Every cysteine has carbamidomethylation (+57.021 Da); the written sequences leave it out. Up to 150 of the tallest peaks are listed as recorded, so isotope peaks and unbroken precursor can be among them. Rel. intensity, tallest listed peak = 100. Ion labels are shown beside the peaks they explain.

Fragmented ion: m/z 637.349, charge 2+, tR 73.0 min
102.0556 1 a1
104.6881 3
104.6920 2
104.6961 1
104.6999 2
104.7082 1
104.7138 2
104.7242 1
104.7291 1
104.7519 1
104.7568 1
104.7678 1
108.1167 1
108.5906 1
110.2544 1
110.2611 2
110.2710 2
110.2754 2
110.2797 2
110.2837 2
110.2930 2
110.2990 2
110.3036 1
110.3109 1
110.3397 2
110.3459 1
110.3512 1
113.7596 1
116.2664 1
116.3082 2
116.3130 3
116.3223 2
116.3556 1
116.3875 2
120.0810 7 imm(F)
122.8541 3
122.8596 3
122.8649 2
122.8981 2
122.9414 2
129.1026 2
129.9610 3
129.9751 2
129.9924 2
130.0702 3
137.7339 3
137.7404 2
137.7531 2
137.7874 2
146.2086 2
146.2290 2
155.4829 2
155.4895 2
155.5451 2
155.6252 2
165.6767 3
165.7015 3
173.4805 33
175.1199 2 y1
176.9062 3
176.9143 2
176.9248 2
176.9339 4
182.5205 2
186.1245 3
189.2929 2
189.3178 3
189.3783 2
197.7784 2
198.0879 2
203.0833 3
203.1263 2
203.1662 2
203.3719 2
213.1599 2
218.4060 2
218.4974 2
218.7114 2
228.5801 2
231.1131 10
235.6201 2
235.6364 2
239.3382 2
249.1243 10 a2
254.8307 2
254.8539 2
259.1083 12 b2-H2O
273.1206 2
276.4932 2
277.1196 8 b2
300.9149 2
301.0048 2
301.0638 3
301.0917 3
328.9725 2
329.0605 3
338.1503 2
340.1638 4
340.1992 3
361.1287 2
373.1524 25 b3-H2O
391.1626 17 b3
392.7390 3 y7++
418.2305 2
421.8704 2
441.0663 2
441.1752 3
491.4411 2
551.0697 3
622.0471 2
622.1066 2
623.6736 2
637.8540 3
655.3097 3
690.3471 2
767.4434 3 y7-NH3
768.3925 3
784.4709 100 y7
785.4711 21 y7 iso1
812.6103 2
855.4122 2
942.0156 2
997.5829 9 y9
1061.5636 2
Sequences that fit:
  EFNVPTLLNAR, fairly high, 90%
Mods: none; Formula: C57H92N16O17; Explained intensity: 44%; Cleavages seen: 4 of 10; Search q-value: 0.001; Taxon: Nitratidesulfovibrio vulgaris; Observed mass: 1272.683 Da; Order not shown by the fragments: E1-F2, P5-A10

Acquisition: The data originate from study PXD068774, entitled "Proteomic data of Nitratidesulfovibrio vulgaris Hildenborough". In terms of species, the sample is from Nitratidesulfovibrio vulgaris str. Hildenborough. Sample conditions: strain: Hildenborough DSM 644; material: whole cell pellet; treatment: no sulfamethoxazole; dose: 0 µM; medium: hydrogen, acetate, sulfate; time: day 31, late stationary phase; extract: tryptic digest of crude extract. The protein sample was treated with trypsin for digestion. Data were collected with HCD fragmentation on Orbitrap Fusion.